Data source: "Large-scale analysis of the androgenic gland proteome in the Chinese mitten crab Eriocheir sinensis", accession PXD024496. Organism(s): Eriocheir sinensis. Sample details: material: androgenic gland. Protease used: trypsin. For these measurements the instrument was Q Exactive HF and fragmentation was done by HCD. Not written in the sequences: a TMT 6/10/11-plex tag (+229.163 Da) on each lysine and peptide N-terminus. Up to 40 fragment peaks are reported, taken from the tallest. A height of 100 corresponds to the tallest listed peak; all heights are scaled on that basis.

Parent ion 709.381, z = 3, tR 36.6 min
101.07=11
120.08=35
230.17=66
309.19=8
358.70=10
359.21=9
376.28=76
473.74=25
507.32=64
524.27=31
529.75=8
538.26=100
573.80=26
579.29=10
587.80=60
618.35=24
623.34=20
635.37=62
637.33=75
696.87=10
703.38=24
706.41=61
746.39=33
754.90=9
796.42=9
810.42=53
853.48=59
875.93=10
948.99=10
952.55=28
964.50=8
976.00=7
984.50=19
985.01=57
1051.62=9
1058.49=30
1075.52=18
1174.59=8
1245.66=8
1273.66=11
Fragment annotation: Q immonium at 101.07, F immonium at 120.08, whole tag at 230.17, b4++ at 358.70, b1 at 359.21, y1 at 376.28, b6++ at 473.74, y2 at 507.32, b7-NH3++ at 529.75, b7++ at 538.26, b8-NH3++ at 579.29, b8++ at 587.80, y3-NH3 at 618.35, y3 at 635.37, b9++ at 637.33, y10-H2O++ at 696.87, prec-H2O+++ at 703.38, y4 at 706.41, b11++ at 746.39, b12++ at 810.42, y5 at 853.48, b13++ at 875.93, y6 at 952.55, y7 at 1051.62, b7-NH3 at 1058.49, b7 at 1075.52, b8 at 1174.59, a9 at 1245.66, b9 at 1273.66
Call: ESNRTEEVVFAQMK, very strong, 99%
Chemical formula: C86[13C]8H154N22[15N]2O29S; Calculated mass: 2125.1243 Da; Cleavages seen: 10 of 13; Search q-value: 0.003; Measured neutral mass: 2125.121 Da; Order not shown by the fragments: S2-R4, T5-E6